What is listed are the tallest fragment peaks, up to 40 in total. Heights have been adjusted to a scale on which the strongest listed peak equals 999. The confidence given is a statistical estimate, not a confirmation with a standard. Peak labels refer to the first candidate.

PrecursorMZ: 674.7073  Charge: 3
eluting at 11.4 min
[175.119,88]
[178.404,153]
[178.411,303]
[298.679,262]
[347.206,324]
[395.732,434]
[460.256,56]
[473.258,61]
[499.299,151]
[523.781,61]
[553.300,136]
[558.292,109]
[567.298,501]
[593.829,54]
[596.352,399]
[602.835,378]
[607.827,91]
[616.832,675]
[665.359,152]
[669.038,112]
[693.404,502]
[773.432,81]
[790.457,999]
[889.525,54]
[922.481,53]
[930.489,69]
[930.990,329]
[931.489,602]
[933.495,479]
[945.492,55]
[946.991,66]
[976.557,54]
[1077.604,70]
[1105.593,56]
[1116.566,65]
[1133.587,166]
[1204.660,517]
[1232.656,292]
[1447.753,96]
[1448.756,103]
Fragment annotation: 175.119 -> y1+ | 499.299 -> y5+ | 596.352 -> y6+ | 298.679 -> y6++ | 693.404 -> y7+ | 347.206 -> y7++ | 790.457 -> y8+ | 395.732 -> y8++ | 889.525 -> y9+ | 976.557 -> y10+ | 1077.604 -> y11+ | 1447.753 -> y15+ | 473.258 -> b6++ | 523.781 -> b7++ | 1133.587 -> b8+ | 567.298 -> b8++ | 1232.656 -> b9+ | 616.832 -> b9++ | 665.359 -> b10++ | 773.432 -> y8-NH3+ | 1116.566 -> b8-NH3+ | 558.292 -> b8-H2O++ | 607.827 -> b9-H2O++ | 1105.593 -> a8+ | 1204.660 -> a9+ | 669.038 -> parent-NH3+++ | 460.256 -> internal-PPPPA | 1448.756 -> y15+ 13C
Proposed peptide: [TMTpro]-NRPSGETSVPPPPAVGR - 99%
Mods: a TMTpro tag on the N-terminus
Chemical formula: C81[13C]7H145N25[15N]2O27
Calculated mass: 2021.0979 Da
Precursor mass error: +1.1 ppm
Matched intensity: 71%
Cleavages seen: 9 of 16
Order not shown by the fragments: N1-R2, P3-E6, P13-G16

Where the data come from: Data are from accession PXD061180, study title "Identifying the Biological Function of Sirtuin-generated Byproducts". Sample source (organism): Homo sapiens. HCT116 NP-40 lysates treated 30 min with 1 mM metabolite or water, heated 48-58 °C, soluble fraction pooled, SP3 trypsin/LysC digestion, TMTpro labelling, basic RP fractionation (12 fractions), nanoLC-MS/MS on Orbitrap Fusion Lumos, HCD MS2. Experimental condition: strain: HCT116; material: cell lysate; extract: soluble fraction after 48-58 °C heat gradient; multiplexed treatments: water control, O-acetyl-ADP-ribose, ADP-ribose, nicotinamide, NAD, AMP (1 mM each). enzyme=trypsin. Acquisition: HCD on Orbitrap Fusion Lumos.